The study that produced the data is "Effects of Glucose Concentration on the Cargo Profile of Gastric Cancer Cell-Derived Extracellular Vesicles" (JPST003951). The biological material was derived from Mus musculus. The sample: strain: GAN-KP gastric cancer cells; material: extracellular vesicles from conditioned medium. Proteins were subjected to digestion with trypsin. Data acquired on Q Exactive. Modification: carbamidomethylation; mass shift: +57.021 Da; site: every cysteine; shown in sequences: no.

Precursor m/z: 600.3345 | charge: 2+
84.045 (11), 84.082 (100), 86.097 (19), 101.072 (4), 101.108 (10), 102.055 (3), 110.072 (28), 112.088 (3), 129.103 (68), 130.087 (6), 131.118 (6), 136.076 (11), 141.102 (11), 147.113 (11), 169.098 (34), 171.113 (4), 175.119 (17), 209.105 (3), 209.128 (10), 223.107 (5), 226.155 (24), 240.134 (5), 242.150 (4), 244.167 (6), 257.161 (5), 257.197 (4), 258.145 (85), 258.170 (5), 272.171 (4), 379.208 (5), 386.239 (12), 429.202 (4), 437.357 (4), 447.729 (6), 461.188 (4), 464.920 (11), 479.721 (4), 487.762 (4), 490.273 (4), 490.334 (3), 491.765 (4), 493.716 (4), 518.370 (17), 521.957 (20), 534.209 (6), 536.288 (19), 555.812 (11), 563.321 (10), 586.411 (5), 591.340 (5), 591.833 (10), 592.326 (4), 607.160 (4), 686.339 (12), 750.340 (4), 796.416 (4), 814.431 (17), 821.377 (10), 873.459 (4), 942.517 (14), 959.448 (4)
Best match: KPTTEEKKPAA, 99%
Mods: none
Chemical formula: C52H90N14O18
Precursor mass error: -1.1 ppm
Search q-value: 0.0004
Protein: Large ribosomal subunit protein uL4 (Rpl4, Q9D8E6)
Taxon: Mus musculus
Precursor neutral mass: 1198.654 Da
Peak labels:
84.045	immonium E-H2O
84.082	immonium K-NH3
101.108	a1
102.055	immonium E
209.128	b2-NH3
226.155	b2
240.134	y3-H2O
258.145	y3
386.239	y4
461.188	int. TTEE
487.762	y9 2+
536.288	y10 2+
555.812	b10 2+
686.339	b6
796.416	b7-H2O
814.431	b7
942.517	b8